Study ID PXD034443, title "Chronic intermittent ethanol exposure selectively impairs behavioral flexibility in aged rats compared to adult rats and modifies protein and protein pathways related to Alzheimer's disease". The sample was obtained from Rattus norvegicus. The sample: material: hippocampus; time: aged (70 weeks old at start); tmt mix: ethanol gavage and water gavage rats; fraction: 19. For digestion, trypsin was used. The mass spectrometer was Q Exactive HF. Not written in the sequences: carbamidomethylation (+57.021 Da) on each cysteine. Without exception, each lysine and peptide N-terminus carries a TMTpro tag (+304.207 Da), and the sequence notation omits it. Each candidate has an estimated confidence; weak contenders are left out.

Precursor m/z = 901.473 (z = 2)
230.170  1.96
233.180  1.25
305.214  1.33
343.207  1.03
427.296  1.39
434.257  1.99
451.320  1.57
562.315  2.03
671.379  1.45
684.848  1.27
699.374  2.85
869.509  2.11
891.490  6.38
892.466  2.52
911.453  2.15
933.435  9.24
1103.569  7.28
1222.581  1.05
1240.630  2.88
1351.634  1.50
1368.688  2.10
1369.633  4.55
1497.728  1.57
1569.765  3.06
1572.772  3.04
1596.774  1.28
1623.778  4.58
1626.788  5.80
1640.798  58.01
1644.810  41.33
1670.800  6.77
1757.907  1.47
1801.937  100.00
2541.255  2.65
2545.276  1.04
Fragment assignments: y1+ 451.320 | y5+ 869.509 | y7+ 1103.569 | y8+ 1240.630 | y9+ 1368.688 | y9++ 684.848 | b1+ 434.257 | b2+ 562.315 | b3+ 699.374 | b5+ 933.435 | b9+ 1351.634 | a3+ 671.379 | prec-H2O++ 892.466 | prec+ 1801.937 | tag ion 305.214
Likeliest peptide: EQHPDMSVTK plus a sodium ion in place of a proton (+21.982 Da), site not determined, 40%; else another sequence or form, 60%